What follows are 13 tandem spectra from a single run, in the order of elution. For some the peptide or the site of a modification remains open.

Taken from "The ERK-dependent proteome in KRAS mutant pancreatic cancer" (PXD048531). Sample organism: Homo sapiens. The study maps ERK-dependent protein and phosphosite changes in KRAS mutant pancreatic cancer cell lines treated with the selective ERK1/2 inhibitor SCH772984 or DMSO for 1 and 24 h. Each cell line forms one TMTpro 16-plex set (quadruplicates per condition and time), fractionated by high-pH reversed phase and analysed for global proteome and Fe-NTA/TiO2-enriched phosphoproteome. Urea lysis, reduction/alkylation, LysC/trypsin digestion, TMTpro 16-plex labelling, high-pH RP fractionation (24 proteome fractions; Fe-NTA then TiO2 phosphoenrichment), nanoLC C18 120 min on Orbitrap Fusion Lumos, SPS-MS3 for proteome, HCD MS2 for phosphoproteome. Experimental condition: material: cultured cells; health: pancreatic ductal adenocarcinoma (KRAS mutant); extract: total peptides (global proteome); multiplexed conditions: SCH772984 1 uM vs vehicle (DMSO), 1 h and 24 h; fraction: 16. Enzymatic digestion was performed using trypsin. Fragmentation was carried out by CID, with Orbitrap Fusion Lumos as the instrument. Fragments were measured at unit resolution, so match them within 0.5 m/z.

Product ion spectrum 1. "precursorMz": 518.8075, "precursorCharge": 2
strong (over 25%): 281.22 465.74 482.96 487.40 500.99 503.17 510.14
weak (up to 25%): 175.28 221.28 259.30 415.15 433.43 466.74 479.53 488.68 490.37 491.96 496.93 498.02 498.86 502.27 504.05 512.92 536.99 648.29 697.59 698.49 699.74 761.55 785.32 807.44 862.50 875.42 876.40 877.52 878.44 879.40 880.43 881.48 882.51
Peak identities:
175.28,y1+
510.14,precursor-H2O++
648.29,b4+
761.55,b5+
862.50,b6+
Suggested sequence: (tmtpro)-ANGTLTR, low, 55%

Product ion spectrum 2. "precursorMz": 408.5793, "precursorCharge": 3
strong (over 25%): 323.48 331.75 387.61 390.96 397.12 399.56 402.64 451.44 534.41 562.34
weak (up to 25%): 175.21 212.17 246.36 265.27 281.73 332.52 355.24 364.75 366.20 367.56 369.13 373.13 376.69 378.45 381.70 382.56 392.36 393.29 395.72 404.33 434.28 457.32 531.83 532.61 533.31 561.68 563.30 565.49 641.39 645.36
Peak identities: no assignments
Suggested sequence: no confident match

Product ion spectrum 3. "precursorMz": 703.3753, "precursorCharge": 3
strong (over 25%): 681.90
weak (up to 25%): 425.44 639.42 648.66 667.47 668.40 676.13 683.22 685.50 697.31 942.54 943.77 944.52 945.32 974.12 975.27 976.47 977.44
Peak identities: no assignments
Suggested sequence: (tmtpro)-FSRTDHLASC(cam)LQRGR, low, 60%

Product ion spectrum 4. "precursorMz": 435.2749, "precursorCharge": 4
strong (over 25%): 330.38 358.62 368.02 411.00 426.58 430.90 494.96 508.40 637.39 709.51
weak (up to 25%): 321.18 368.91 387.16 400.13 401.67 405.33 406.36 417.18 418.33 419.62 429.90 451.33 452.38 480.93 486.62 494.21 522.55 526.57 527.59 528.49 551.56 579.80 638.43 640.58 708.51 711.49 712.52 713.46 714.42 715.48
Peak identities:
368.02,b4+++
411.00,b5+++
426.58,b2++
430.90,precursor-H2O++++
451.33,y1+
452.38,y1+ isotope
494.96,b3++
508.40,y2+
551.56,b4++
637.39,y3+
638.43,y3+ isotope
709.51,a1+
Suggested sequence: (tmtpro)-K(tmtpro)NHLEGK(tmtpro), moderate, 80%

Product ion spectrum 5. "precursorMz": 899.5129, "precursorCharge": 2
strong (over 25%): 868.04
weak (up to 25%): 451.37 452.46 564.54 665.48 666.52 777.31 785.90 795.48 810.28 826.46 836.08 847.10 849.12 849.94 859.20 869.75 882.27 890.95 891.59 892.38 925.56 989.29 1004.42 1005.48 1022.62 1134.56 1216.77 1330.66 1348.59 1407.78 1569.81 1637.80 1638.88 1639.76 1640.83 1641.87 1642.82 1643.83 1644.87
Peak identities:
451.37,y1+
564.54,y2+
665.48,y3+
666.52,y3+ isotope
777.31,b5+
891.59,b6+
1004.42,b7+
1330.66,b10-NH3+
Suggested sequence: (tmtpro)-SAGQENLETLK(tmtpro), high, 90%

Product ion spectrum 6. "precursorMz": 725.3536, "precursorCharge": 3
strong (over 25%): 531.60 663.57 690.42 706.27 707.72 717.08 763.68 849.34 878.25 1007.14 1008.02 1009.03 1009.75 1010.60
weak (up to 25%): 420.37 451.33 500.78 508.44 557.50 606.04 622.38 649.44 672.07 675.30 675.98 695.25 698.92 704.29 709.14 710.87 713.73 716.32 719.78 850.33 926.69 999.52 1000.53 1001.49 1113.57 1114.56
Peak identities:
420.37,b1+
606.04,b5++
649.44,b3+
663.57,b6++
763.68,y9++
849.34,y6+
850.33,y6+ isotope
878.25,y11++
1000.53,b11++
Suggested sequence: (tmtpro)-DNDK(tmtpro)EDGC(cam)FYFR, low, 55%

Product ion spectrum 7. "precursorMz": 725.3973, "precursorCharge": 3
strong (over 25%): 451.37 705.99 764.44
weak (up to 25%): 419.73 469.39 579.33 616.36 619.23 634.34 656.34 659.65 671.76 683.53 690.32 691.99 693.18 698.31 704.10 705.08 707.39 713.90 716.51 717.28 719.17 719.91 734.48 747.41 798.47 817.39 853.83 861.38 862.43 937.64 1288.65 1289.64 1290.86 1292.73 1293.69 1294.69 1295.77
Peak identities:
451.37,y1+
579.33,y2+
619.23,y8++
656.34,b9++
690.32,y3-NH3+
705.99,b10++
707.39,y3+
734.48,b11++
747.41,y4-NH3+
764.44,y4+
798.47,b12++
862.43,b13++
937.64,b6+
1293.69,b9-H2O+
Suggested sequence: (tmtpro)-ISSM(ox)VVMENVGQQK(tmtpro), high, 90%

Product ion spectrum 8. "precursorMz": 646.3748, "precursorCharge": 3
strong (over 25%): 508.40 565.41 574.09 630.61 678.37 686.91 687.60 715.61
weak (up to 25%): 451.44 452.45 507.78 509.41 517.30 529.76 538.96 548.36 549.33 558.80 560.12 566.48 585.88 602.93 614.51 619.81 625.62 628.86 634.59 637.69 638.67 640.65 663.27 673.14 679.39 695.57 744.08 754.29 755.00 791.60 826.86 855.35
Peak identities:
451.44,y1+
452.45,y1+ isotope
508.40,y2+
509.41,y2+ isotope
548.36,y3-NH3+
565.41,y3+
566.48,y3+ isotope
574.09,b8++
630.61,b9++
678.37,y4+
679.39,y4+ isotope
686.91,b10++
715.61,b11++
744.08,b12++
791.60,y5+
Suggested sequence: (tmtpro)-NHDFSAGLIIGGK(tmtpro), high, 95%

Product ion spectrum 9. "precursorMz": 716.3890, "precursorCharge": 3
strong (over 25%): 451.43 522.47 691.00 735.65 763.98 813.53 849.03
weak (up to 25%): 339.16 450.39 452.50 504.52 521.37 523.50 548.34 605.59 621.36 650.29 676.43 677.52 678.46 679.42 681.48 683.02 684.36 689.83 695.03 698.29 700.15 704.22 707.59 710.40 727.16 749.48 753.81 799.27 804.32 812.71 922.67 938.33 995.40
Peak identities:
451.43,y1+
452.50,y1+ isotope
522.47,y2+
523.50,y2+ isotope
605.59,y9++
621.36,y3+
678.46,y4+
679.42,y4+ isotope
691.00,b9-H2O++
700.15,b9++
735.65,b10++
749.48,y5+
763.98,b11++
813.53,b12++
849.03,b13++
Suggested sequence: (tmtpro)-ELDM(ox)EPYTVAGVAK(tmtpro), high, 95%

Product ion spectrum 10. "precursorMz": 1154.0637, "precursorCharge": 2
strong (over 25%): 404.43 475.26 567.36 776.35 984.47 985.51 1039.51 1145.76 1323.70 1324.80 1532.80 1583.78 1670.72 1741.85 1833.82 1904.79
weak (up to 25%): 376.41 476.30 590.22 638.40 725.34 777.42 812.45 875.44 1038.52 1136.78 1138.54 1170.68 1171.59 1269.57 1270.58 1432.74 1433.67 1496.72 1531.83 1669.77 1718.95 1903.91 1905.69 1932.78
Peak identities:
376.41,a1+ or y3+
404.43,b1+
475.26,y4+
476.30,y4+ isotope
567.36,b2+
590.22,y5+
638.40,b3+
725.34,b4+
776.35,y6+
777.42,y6+ isotope
812.45,b5+
875.44,y7+
984.47,b7+
985.51,b7+ isotope
1038.52,y8+
1170.68,b9+
1269.57,b10+
1323.70,y11+
1432.74,b11+
1531.83,b12+
1669.77,y15+
1903.91,y17+
Suggested sequence: (tmtpro)-VYASSGDGEVYVWDVNSR, very high, 99%

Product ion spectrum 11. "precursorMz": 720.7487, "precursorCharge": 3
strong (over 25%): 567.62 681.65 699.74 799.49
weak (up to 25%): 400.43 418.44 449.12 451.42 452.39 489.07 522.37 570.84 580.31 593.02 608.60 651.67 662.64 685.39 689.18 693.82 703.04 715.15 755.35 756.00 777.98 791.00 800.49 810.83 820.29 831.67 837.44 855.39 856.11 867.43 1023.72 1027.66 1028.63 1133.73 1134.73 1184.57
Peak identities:
567.62,y12++
662.64,b11++
681.65,y14++
799.49,b6+
800.49,b6+ isotope
831.67,b15++
837.44,y9+
1027.66,b8+
1028.63,b8+ isotope
1133.73,y12+
1134.73,y12+ isotope
Suggested sequence: (tmtpro)-GIPAGVPMPQAPAGLAGPVR, low, 50%

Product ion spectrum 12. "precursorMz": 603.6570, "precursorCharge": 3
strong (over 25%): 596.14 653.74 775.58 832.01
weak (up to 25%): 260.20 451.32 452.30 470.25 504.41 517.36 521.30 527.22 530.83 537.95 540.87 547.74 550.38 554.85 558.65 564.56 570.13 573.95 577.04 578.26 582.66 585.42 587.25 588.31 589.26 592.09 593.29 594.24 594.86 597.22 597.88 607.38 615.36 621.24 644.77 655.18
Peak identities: no assignments
Suggested sequence: unknown

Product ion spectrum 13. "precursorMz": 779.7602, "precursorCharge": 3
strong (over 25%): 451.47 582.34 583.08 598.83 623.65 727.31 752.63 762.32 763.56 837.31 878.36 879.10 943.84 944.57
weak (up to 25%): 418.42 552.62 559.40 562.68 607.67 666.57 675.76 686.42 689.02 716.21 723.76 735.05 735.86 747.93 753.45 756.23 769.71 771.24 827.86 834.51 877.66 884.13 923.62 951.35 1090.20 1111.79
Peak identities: no assignments
Suggested sequence: no peptide assigned